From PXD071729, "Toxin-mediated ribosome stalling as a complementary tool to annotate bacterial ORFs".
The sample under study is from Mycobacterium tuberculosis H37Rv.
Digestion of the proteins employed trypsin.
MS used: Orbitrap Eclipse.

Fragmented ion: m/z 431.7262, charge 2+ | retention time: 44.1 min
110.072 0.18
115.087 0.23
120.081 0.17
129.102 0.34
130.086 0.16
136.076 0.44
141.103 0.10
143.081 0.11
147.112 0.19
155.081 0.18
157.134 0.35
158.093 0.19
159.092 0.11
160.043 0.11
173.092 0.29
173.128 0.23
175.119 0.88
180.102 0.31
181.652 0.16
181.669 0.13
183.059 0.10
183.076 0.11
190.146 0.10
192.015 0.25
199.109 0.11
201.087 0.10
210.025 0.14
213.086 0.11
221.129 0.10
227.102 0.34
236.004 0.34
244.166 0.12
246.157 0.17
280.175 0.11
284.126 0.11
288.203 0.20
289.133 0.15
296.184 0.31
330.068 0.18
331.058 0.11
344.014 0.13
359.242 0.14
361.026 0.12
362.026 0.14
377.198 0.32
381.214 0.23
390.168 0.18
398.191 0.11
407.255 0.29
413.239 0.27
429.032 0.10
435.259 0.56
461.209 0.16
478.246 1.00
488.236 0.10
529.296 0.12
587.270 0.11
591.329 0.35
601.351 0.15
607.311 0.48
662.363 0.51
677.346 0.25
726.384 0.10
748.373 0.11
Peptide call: EAALTAMR
Estimated confidence: 0.99
Mods: none
Precursor error: +0.0 ppm
Backbone bonds with an ion: 5 of 7
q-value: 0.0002
Protein's organism: Mycobacterium tuberculosis
Residues the ladder does not order: E1-A2, A6-M7
Ions assigned: 158.093 [y1-NH3+]; 173.092 [a2+]; 175.119 [y1+]; 183.076 [b2-H2O+]; 201.087 [b2+]; 289.133 [y2-NH3+]; 377.198 [y3+]; 478.246 [y4+]; 591.329 [y5+]; 662.363 [y6+]